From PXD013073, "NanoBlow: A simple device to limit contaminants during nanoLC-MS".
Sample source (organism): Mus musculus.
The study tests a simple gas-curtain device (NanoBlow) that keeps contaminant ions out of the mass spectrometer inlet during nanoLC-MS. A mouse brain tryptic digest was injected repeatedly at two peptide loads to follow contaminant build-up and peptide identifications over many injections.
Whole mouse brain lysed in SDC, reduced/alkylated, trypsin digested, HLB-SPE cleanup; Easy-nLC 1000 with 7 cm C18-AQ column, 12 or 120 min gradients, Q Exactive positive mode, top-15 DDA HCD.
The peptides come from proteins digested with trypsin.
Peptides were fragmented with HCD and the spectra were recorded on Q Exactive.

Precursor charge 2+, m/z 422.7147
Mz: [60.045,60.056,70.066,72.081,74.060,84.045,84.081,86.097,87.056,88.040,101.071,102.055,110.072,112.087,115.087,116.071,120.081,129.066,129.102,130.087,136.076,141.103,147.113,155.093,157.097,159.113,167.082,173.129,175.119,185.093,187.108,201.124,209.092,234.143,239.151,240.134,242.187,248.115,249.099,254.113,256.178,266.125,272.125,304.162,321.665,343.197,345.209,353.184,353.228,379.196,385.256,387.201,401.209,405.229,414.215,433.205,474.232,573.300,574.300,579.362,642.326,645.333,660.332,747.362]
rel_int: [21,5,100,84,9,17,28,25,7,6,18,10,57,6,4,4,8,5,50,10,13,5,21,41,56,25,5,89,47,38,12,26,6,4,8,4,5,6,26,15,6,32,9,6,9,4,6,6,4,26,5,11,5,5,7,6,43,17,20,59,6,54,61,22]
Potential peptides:
1. SPSVSPDR	99%
Calculated monoisotopic mass: 843.4086 Da | Precursor error: +7.3 ppm | Intensity explained: 44% | Bond coverage: 6 of 7 | Measured neutral mass: 843.415 Da
Matched peaks: [(175.119, "y1"), (387.201, "y3"), (474.232, "y4"), (573.300, "y5"), (660.332, "y6"), (379.196, "y7++"), (185.093, "b2"), (272.125, "b3"), (642.326, "y6-H2O"), (321.665, "y6-H2O++"), (167.082, "b2-H2O"), (254.113, "b3-H2O"), (353.184, "b4-H2O"), (60.045, "a1"), (157.097, "a2"), (159.113, "SV-CO internal"), (187.108, "SV internal"), (70.066, "imm P"), (72.081, "imm V"), (88.040, "imm D"), (112.087, "imm R-NH3")]